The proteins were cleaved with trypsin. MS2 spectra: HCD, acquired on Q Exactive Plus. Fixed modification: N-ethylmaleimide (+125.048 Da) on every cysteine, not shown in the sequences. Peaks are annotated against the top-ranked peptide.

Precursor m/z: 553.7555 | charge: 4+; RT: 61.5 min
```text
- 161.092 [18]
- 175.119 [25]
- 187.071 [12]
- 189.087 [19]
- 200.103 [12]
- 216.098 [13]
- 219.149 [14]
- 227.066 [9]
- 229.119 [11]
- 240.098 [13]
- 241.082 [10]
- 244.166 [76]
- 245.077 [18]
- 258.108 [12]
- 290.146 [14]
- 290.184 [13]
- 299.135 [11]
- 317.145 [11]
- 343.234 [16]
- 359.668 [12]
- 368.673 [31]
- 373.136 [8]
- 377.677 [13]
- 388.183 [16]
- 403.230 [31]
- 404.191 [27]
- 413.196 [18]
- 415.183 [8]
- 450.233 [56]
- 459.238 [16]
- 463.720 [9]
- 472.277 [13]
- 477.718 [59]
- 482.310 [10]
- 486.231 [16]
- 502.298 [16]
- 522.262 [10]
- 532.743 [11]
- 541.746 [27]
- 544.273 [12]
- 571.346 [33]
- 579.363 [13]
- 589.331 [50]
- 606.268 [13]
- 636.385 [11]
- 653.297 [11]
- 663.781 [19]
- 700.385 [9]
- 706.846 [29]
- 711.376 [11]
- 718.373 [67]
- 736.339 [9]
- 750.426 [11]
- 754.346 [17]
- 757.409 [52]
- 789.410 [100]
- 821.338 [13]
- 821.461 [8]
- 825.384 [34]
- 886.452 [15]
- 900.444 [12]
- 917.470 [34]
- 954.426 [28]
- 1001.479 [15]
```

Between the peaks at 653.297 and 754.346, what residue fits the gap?
The spacing of 101.049 matches threonine (T), whose residue mass is 101.048.

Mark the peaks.
mz,ion
244.166,y2
343.234,y3
472.277,y4
571.346,y5
700.385,y6
757.409,y7
886.452,y8
1001.479,y9
653.297,b5
754.346,b6
377.677,b6²⁺
825.384,b7
413.196,b7²⁺
954.426,b8
477.718,b8²⁺
541.746,b9²⁺
606.268,b10²⁺
663.781,b11²⁺
821.338,b14²⁺
736.339,b6-H2O
368.673,b6-H2O²⁺
404.191,b7-H2O²⁺
532.743,b9-H2O²⁺
187.071,EG internal
227.066,ED-H2O internal
229.119,EV internal
240.098,EQ-H2O internal
245.077,ED internal
258.108,EQ internal
373.136,QED internal
415.183,EGEV internal

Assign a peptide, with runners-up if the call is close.
RHEETTAEQEDEGEVEVPK 99%

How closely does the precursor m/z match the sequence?
The calculated m/z comes out at 553.7555, for an error of +0.1 ppm.

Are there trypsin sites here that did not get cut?
n = 1; after R1.

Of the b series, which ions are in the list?
b5, b6, b7, b8, b9, b10, b11 and b14.

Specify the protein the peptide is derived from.
Nucleolar pre-ribosomal-associated protein 1 (Dmel\CG12499, Q9VD07), residues 11 to 29.